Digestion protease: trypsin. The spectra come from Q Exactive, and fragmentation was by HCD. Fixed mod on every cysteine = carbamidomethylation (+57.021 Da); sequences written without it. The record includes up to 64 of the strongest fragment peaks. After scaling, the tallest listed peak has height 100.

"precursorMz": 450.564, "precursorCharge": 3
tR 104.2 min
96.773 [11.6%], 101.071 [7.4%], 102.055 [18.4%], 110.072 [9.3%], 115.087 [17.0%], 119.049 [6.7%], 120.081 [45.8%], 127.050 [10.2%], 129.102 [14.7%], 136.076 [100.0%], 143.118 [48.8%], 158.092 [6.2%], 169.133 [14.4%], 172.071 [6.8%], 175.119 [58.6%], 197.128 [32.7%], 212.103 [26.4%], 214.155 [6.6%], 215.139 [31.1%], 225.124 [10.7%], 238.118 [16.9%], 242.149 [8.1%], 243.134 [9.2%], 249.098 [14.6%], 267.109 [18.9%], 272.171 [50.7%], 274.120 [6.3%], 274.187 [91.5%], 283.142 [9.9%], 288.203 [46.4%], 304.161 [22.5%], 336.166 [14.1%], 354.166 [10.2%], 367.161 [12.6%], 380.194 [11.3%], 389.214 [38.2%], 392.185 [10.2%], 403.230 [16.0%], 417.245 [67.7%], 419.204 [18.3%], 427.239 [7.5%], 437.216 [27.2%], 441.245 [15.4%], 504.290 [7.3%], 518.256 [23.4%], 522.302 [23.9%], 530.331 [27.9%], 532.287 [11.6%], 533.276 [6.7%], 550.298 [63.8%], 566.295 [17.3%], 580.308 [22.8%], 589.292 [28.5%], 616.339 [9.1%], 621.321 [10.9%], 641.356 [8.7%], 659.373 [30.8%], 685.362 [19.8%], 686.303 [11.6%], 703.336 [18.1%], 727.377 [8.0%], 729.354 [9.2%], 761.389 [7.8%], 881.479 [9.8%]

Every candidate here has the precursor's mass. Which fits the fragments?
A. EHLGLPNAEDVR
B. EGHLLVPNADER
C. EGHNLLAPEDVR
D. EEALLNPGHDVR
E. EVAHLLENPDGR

Answer: A

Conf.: confident, 99%
Fragment annotation: {"y_1": 175.119, "y_2": 274.187, "y_3": 389.214, "y_4": 518.256, "y_5": 589.292, "y_6": 703.336, "b_2": 267.109, "b_3": 380.194, "b_4": 437.216, "b_5": 550.298, "b_7": 761.389, "y_1-17": 158.092, "y_6-17": 686.303, "y_7-17(2+)": 392.185, "b_2-18": 249.098, "b_4-18": 419.204, "b_5-18": 532.287, "a_1": 102.055, "a_5": 522.302, "int PNA": 283.142, "imm H": 110.072}